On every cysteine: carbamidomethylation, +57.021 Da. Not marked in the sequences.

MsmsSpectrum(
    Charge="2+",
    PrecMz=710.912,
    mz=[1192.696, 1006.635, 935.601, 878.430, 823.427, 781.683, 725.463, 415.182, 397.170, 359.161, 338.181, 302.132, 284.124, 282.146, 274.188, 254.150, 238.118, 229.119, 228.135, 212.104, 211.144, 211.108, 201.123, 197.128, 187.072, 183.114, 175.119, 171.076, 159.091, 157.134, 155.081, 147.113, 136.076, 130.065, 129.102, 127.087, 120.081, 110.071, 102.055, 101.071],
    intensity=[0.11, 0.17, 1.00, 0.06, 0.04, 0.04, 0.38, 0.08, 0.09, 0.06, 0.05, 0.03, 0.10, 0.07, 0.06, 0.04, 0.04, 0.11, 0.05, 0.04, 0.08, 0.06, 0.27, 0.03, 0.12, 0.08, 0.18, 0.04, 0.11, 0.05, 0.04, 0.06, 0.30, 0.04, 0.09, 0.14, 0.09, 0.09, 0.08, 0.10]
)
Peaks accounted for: 175.119 -> y1; 274.188 -> y2; 725.463 -> y6; 935.601 -> y8; 1006.635 -> y9; 1192.696 -> y11; 229.119 -> b2; 415.182 -> b4; 211.108 -> b2-H2O; 282.146 -> b3-H2O; 397.170 -> b4-H2O; 102.055 -> a1; 201.123 -> a2; 187.072 -> int AD; 211.144 -> int PL; 284.124 -> int DAP; 101.071 -> immonium Q
Candidate: EVADAPLPQLLVR, 0.99
Theoretical neutral mass: 1419.8086 Da | Explained intensity: 66% | Cleavages seen: 6 of 12 | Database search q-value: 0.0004 | Source protein: UDP-N-acetylmuramoyl-tripeptide--D-alanyl-D-alanine ligase (murF, A0A077JQR6)

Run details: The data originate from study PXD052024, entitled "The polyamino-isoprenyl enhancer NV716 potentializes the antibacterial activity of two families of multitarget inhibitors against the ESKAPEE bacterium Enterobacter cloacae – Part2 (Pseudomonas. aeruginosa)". Species of origin: Pseudomonas aeruginosa BWHPSA046. Sample conditions: strain: PAO1; material: total cell lysate; extract: streptavidin enrichment of desthiobiotin-clicked proteins. Digestion of the proteins employed trypsin. Instrument for these spectra: Q Exactive Plus. Where isotope peaks gave a fragment's charge, it was converted to its singly charged m/z.